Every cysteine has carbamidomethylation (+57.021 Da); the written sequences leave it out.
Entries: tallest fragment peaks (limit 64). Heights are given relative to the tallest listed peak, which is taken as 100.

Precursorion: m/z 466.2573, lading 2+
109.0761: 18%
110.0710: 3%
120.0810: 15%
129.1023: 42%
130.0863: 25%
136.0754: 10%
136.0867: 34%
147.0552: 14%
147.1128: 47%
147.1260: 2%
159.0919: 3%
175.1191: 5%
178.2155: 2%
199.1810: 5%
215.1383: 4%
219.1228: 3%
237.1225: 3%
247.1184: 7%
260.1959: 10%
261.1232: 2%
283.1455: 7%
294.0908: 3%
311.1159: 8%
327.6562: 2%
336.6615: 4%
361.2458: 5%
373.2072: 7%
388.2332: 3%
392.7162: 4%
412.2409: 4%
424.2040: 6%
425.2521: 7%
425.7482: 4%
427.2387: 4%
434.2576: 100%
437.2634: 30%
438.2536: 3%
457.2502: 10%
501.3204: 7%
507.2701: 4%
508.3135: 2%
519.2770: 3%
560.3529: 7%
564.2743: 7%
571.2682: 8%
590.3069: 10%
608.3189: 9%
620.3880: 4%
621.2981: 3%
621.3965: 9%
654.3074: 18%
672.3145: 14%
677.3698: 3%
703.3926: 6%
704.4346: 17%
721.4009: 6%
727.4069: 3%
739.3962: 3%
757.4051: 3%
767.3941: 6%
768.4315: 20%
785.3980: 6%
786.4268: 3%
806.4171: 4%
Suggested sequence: [+26.0157]-HM[+15.9949]LFTIK (confidence 0.80)
Peak annotations: 434.2576 (parent-CH4SO^2) | 147.1128 (y1) | 129.1023 (y1-H2O) | 136.0867 (a1) | 130.0863 (y1-NH3) | 768.4315 (y6) | 654.3074 (b5-H2O) | 704.4346 (y6-CH4SO) | 120.0810 (immonium F) | 672.3145 (b5) | 457.2502 (parent-H2O^2) | 260.1959 (y2) | 608.3189 (b5-CH4SO) | 621.3965 (y5) | 571.2682 (b4) | 311.1159 (b2) | 247.1184 (b2-CH4SO) | 424.2040 (b3) | 767.3941 (b6-H2O) | 721.4009 (b6-CH4SO) | 785.3980 (b6) | 361.2458 (y3) | 336.6615 (b5^2) | 507.2701 (b4-CH4SO) | 110.0710 (immonium H) | 757.4051 (a6) | 327.6562 (b5-H2O^2) | 508.3135 (y4)

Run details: Sample conditions: run type: standard; material: synthetic tryptic peptide pool. Fragment spectra were generated by HCD and measured on Orbitrap Fusion ETD. Sample: chemically synthesised peptides.